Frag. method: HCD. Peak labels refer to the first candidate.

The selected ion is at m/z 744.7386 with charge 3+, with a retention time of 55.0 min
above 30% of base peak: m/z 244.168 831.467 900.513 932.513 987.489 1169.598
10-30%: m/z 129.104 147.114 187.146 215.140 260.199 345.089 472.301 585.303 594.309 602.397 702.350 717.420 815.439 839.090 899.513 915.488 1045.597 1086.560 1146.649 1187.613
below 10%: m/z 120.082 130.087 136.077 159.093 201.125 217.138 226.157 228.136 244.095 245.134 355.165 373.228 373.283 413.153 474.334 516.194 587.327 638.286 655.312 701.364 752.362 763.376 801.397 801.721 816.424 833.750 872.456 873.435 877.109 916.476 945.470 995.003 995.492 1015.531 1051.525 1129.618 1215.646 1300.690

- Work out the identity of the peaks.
  147.114: y1 +K, 260.199: y2 +L, 373.283: y3 +I, 187.146: y3++, 474.334: y4 +T, 602.397: y6 +GA, 717.420: y7 +D, 831.467: y8 +N, 932.513: y9 +T, 1045.597: y10 +I, 1146.649: y11 +T, 373.228: b3 +KML, 472.301: b4 +V, 587.327: b5 +D, 702.350: b6 +D, 815.439: b7 +I, 872.456: b8 +G, 987.489: b9 +D, 1086.560: b10 +V, 1187.613: b11 +T, 594.309: b11++, 1300.690: b12 +I, 701.364: b13++ +T, 129.104: y1-H2O, 130.087: y1-NH3, 915.488: y9-NH3, 1129.618: y11-NH3, 228.136: b4-NH3++, 1169.598: b11-H2O, 585.303: b11-H2O++, 201.125: VT internal, 215.140: TI internal, 217.138: ML-CO internal, 244.095: DGA internal, 245.134: ML internal

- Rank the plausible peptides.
  KMLVDDIGDVTITNDGATILK
Posterior probability: 0.99

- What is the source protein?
  T-complex protein 1 subunit alpha (TCP1, P17987), residues 43 to 63.